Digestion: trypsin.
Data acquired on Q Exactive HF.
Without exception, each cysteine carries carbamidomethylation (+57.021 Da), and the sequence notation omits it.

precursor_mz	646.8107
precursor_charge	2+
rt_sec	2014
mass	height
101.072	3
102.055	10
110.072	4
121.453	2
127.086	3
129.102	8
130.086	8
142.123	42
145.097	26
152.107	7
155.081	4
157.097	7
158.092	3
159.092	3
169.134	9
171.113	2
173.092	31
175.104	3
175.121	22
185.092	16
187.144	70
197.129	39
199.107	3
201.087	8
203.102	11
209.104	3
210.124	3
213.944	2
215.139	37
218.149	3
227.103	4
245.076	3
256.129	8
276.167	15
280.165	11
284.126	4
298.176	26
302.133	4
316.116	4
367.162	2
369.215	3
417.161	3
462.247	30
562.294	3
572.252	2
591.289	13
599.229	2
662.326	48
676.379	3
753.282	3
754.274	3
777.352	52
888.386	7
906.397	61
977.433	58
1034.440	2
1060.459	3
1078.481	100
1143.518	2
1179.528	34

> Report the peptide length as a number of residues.
11 residues.

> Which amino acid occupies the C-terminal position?
Arginine, R.

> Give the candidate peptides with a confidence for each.
ITTAEDAEWTR
Estimated probability: 0.99

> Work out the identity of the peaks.
Imm-E at 102.055 | internal TA-CO at 145.097 | internal TA-H2O at 155.081 | y_1-NH3 at 158.092 | Imm-W at 159.092 | internal TA at 173.092 | y_1 at 175.121 | internal TT-H2O at 185.092 | a_2 at 187.144 | b_2-H2O at 197.129 | internal AE at 201.087 | internal TT at 203.102 | b_2 at 215.139 | internal ED at 245.076 | y_2 at 276.167 | internal TAE-H2O at 284.126 | b_3-H2O at 298.176 | internal TAE at 302.133 | internal AED at 316.116 | b_4-H2O at 369.215 | internal TAED at 417.161 | y_3 at 462.247 | y_4 at 591.289 | y_5 at 662.326 | y_6 at 777.352 | y_7-H2O at 888.386 | y_7 at 906.397 | y_8 at 977.433 | y_9 at 1078.481 | y_10 at 1179.528

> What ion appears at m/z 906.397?
The peak at m/z 906.397 comes from y_7, that is, the last 7 residues (EDAEWTR), charge 1+.

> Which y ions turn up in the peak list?
y1, y2, y3, y4, y5, y6, y7, y8, y9 and y10.